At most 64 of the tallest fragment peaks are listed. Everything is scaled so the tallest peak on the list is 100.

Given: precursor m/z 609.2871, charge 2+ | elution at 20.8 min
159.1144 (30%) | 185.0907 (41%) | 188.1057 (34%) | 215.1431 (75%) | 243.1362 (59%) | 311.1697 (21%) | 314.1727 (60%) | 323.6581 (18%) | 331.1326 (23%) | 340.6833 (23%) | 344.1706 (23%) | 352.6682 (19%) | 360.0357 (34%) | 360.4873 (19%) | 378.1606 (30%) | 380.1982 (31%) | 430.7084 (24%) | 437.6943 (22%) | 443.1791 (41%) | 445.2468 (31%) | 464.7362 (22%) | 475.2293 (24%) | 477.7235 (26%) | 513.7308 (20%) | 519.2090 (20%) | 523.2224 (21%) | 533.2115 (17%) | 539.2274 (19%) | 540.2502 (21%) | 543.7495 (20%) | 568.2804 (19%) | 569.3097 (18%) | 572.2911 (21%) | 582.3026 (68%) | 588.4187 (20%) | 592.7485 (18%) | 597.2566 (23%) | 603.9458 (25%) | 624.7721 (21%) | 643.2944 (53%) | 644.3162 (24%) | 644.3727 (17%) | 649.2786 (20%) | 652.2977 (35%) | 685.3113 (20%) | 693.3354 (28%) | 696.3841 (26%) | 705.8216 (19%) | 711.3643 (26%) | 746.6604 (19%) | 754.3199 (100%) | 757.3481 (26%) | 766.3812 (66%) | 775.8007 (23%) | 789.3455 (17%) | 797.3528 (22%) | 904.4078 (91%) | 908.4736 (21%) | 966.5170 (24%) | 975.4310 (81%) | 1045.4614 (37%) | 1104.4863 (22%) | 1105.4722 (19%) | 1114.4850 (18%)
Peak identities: {"643.2944": "y6", "904.4078": "y9", "975.4310": "y10", "1104.4863": "y11", "243.1362": "b2", "314.1727": "b3", "543.7495": "y11-H2O++", "215.1431": "a2"}
Possible sequences:
#1 IEASSSTVTEGH: speculative
Observed mass: 1216.560 Da

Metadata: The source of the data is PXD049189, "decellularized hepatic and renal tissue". This sample is of Mus musculus origin. The enzyme used for digestion was trypsin. Acquisition was done on impact II.